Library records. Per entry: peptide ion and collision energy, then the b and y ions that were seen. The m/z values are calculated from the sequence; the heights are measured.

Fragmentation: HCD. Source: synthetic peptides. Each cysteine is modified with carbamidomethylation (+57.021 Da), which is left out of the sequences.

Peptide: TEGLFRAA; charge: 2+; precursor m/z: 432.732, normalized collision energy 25
<pre>
- 161.092,1 <y2>
- 231.098,34 <b2>
- 232.634,1 <y4 2+>
- 288.119,9 <b3>
- 289.176,1 <y5 2+>
- 317.193,4 <y3>
- 317.687,1 <y6 2+>
- 352.690,1 <b6 2+>
- 382.208,1 <y7 2+>
- 388.208,1 <b7 2+>
- 401.203,2 <b4>
- 464.262,19 <y4>
- 548.271,1 <b5>
- 577.346,6 <y5>
- 634.367,100 <y6>
- 704.373,1 <b6>
- 763.410,6 <y7>
- 775.410,1 <b7>
</pre>

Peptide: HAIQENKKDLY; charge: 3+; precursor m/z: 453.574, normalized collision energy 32
<pre>
- 182.081,100 <y1>
- 209.103,82 <b2>
- 225.627,4 <b4 2+>
- 290.148,1 <b5 2+>
- 295.165,10 <y2>
- 322.187,38 <b3>
- 333.695,2 <y5 2+>
- 390.716,10 <y6 2+>
- 410.192,1 <y3>
- 411.217,2 <b7 2+>
- 450.246,29 <b4>
- 455.237,1 <y7 2+>
- 475.264,14 <b8 2+>
- 519.267,5 <y8 2+>
- 532.778,48 <b9 2+>
- 538.287,15 <y4>
- 575.809,16 <y9 2+>
- 579.289,19 <b5>
- 589.320,31 <b10 2+>
- 611.327,15 <y10 2+>
- 666.382,11 <y5>
- 693.331,7 <b6>
- 780.425,7 <y6>
- 821.426,7 <b7>
- 909.468,5 <y7>
- 1037.526,2 <y8>
</pre>

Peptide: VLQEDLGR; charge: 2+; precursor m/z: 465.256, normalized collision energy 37
<pre>
- 175.119,23 <y1>
- 213.160,17 <b2>
- 232.140,32 <y2>
- 341.218,2 <b3>
- 345.224,100 <y3>
- 359.180,1 <y6 2+>
- 460.251,42 <y4>
- 589.294,59 <y5>
- 717.353,98 <y6>
- 830.437,25 <y7>
</pre>

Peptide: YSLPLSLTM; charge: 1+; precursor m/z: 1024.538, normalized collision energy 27
<pre>
- 251.103,6 <b2>
- 251.106,6 <y2>
- 364.187,3 <b3>
- 364.190,3 <y3>
- 451.222,4 <y4>
- 461.239,8 <b4>
- 564.306,1 <y5>
- 574.324,9 <b5>
- 661.356,100 <b6>
- 661.359,100 <y6>
- 774.440,20 <b7>
- 774.443,20 <y7>
- 875.487,4 <b8>
</pre>

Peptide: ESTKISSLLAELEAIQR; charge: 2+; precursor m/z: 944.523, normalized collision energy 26
<pre>
- 175.119,12 <y1>
- 303.178,18 <y2>
- 318.130,2 <b3>
- 416.262,10 <y3>
- 446.225,21 <b4>
- 487.299,23 <y4>
- 559.309,55 <b5>
- 616.341,19 <y5>
- 646.341,21 <b6>
- 729.425,26 <y6>
- 733.373,10 <b7>
- 785.962,22 <y14 2+>
- 836.486,21 <y15 2+>
- 846.457,27 <b8>
- 858.468,34 <y7>
- 880.002,11 <y16 2+>
- 929.505,84 <y8>
- 959.541,33 <b9>
- 1030.578,17 <b10>
- 1042.589,66 <y9>
- 1155.673,25 <y10>
- 1159.620,10 <b11>
- 1242.705,30 <y11>
- 1272.705,6 <b12>
- 1329.737,100 <y12>
- 1401.747,7 <b13>
- 1442.821,36 <y13>
- 1472.784,3 <b14>
- 1585.868,3 <b15>
- 1713.927,2 <b16>
</pre>

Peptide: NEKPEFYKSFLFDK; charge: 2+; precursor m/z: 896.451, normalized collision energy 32
<pre>
- 147.113,6 <y1>
- 244.093,26 <b2>
- 262.140,22 <y2>
- 409.208,19 <y3>
- 522.292,8 <y4>
- 710.861,20 <y11 2+>
- 745.352,4 <b6>
- 756.393,28 <y6>
- 774.909,22 <y12 2+>
- 884.488,13 <y7>
- 908.415,6 <b7>
- 1047.551,10 <y8>
- 1194.619,12 <y9>
- 1323.662,7 <y10>
- 1420.715,100 <y11>
</pre>

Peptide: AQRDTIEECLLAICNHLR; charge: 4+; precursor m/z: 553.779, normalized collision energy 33
<pre>
- 175.119,31 <y1>
- 288.203,17 <y2>
- 350.171,14 <y5 2+>
- 406.713,31 <y6 2+>
- 407.706,8 <b7 2+>
- 442.232,51 <y7 2+>
- 471.231,10 <b4>
- 498.774,58 <y8 2+>
- 539.305,23 <y4>
- 547.613,9 <y13 3+>
- 552.243,8 <b9 2+>
- 555.316,20 <y9 2+>
- 572.279,65 <b5>
- 635.331,21 <y10 2+>
- 685.363,50 <b6>
- 699.336,100 <y5>
- 764.374,8 <y12 2+>
- 812.420,57 <y6>
- 814.405,35 <b7>
- 883.457,63 <y7>
- 943.448,24 <b8>
- 996.541,37 <y8>
- 1103.479,9 <b9>
</pre>

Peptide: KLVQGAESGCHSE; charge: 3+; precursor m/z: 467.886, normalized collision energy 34
<pre>
- 148.060,17 <y1>
- 235.092,12 <y2>
- 235.160,28 <b4 2+>
- 242.186,9 <b2>
- 263.671,23 <b5 2+>
- 266.595,3 <y4 2+>
- 295.105,15 <y5 2+>
- 299.190,2 <b6 2+>
- 338.621,29 <y6 2+>
- 341.255,32 <b3>
- 372.151,64 <y3>
- 403.143,1 <y7 2+>
- 469.313,13 <b4>
- 526.335,100 <b5>
- 532.182,27 <y4>
- 589.203,63 <y5>
- 597.372,52 <b6>
- 676.236,90 <y6>
- 726.414,20 <b7>
- 805.278,26 <y7>
- 876.315,2 <y8>
- 933.337,3 <y9>
</pre>

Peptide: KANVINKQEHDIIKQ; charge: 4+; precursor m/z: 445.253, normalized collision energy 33
<pre>
- 147.076,21 <y1>
- 200.139,7 <b2>
- 275.171,66 <y2>
- 314.182,23 <b3>
- 377.216,4 <y6 2+>
- 380.212,4 <y9 3+>
- 388.216,3 <b10 3+>
- 388.255,25 <y3>
- 413.251,100 <b4>
- 418.226,5 <y10 3+>
- 426.558,22 <b11 3+>
- 448.769,2 <b8 2+>
- 455.921,3 <y11 3+>
- 464.253,5 <b12 3+>
- 488.944,4 <y12 3+>
- 501.340,8 <y4>
- 505.767,5 <y8 2+>
- 513.291,5 <b9 2+>
- 526.335,13 <b5>
- 526.958,5 <y13 3+>
- 550.637,13 <y14 3+>
- 569.814,13 <y9 2+>
- 581.820,4 <b10 2+>
- 616.366,11 <y5>
- 626.836,24 <y10 2+>
- 639.333,24 <b11 2+>
- 683.378,12 <y11 2+>
- 695.875,15 <b12 2+>
- 732.912,3 <y12 2+>
- 752.418,2 <b13 2+>
- 753.425,6 <y6>
- 882.468,4 <y7>
- 1010.527,3 <y8>
</pre>

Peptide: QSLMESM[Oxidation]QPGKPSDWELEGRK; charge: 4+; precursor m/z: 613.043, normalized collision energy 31
<pre>
- 147.113,11 <y1>
- 216.098,14 <b2>
- 301.685,13 <y5 2+>
- 329.182,6 <b3>
- 360.235,13 <y3>
- 459.246,18 <y7 2+>
- 489.278,24 <y4>
- 500.260,12 <y13 3+>
- 560.275,4 <y9 2+>
- 591.958,9 <y15 3+>
- 602.362,33 <y5>
- 608.801,100 <y10 2+>
- 620.969,30 <y16 3+>
- 663.983,26 <y17 3+>
- 701.360,10 <y12 2+>
- 707.663,37 <y18 3+>
- 731.405,17 <y6>
- 745.358,12 <y19 3+>
- 749.886,94 <y13 2+>
- 768.353,9 <b20 3+>
- 774.368,10 <y20 3+>
- 813.915,11 <y14 2+>
- 887.433,7 <y15 2+>
- 917.484,9 <y7>
- 930.949,11 <y16 2+>
- 995.470,8 <y17 2+>
- 1216.596,13 <y10>
</pre>

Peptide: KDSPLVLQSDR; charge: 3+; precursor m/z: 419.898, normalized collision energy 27
<pre>
- 175.119,19 <y1>
- 189.093,1 <y3 2+>
- 214.611,1 <b4 2+>
- 253.122,3 <y4 2+>
- 271.153,1 <b5 2+>
- 290.146,5 <y2>
- 309.664,12 <y5 2+>
- 320.687,1 <b6 2+>
- 331.161,7 <b3>
- 377.178,53 <y3>
- 428.214,13 <b4>
- 505.237,100 <y4>
- 541.298,68 <b5>
- 565.296,1 <y10 2+>
- 618.321,78 <y5>
- 640.366,73 <b6>
- 717.389,12 <y6>
- 753.451,6 <b7>
</pre>

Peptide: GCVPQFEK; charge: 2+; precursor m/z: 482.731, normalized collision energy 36
<pre>
- 147.113,16 <y1>
- 218.059,100 <b2>
- 276.155,6 <y2>
- 317.128,3 <b3>
- 324.671,5 <y5 2+>
- 423.224,50 <y3>
- 551.282,9 <y4>
- 648.335,89 <y5>
- 747.404,18 <y6>
</pre>

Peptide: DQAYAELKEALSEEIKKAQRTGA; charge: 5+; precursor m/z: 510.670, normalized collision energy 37
<pre>
- 244.093,61 <b2>
- 315.130,11 <b3>
- 324.870,4 <y9 3+>
- 366.212,21 <y7 2+>
- 404.225,12 <y4>
- 430.259,42 <y8 2+>
- 439.909,8 <y12 3+>
- 477.604,5 <y13 3+>
- 486.801,39 <y9 2+>
- 532.284,31 <y5>
- 551.322,35 <y10 2+>
- 586.995,29 <y16 3+>
- 603.321,88 <y6>
- 615.844,33 <y11 2+>
- 624.690,10 <y17 3+>
- 659.360,96 <y12 2+>
- 667.704,7 <y18 3+>
- 691.383,31 <y19 3+>
- 715.902,37 <y13 2+>
- 731.416,100 <y7>
- 751.420,43 <y14 2+>
- 815.942,70 <y15 2+>
- 859.511,46 <y8>
- 879.989,32 <y16 2+>
- 936.531,8 <y17 2+>
- 972.595,11 <y9>
- 1101.637,5 <y10>
- 1317.712,5 <y12>
</pre>

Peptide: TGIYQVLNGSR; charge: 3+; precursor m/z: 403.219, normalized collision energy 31
<pre>
- 159.076,5 <b2>
- 175.119,9 <y1>
- 262.151,3 <y2>
- 272.160,26 <b3>
- 319.172,22 <y3>
- 433.215,100 <y4>
- 435.224,14 <b4>
- 546.299,34 <y5>
- 563.282,12 <b5>
- 645.368,7 <y6>
- 662.351,6 <b6>
- 773.426,2 <y7>
</pre>